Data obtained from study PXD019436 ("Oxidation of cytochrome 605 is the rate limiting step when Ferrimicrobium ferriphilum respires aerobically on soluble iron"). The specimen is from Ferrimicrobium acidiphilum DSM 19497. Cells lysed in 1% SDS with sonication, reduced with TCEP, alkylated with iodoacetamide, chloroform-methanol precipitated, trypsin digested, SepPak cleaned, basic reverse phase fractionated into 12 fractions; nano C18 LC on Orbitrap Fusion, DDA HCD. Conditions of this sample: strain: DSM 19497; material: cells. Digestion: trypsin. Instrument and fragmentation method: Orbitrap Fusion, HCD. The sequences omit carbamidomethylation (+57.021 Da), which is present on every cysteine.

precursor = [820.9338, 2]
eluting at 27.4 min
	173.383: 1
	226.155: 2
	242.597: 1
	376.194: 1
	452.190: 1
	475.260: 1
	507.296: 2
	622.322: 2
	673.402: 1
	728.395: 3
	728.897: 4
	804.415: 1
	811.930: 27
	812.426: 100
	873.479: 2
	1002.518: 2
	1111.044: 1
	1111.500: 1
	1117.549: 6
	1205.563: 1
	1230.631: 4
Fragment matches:
mz,ion
376.19,y4
475.26,y5 +V
673.40,y7 +VV
873.48,y9 +AE
1002.52,y10 +E
1117.55,y11 +D
1230.63,y12 +L
728.40,y14²⁺ +PK
507.30,b5-NH3
622.32,b6-NH3
811.93,precursor-H2O²⁺
812.43,precursor-NH3²⁺
226.16,PK internal
728.90,y14²⁺ 13C
Proposed peptides:
1. QGPKLDEAEVVVSGGR (confident, 99%)
Calculated monoisotopic mass: 1639.8529 Da; Mass error: +0.1 ppm; Intensity explained: 95%; Cleavages seen: 8 of 15; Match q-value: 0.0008; Protein's organism: Ferrimicrobium acidiphilum; Measured neutral mass: 1639.853 Da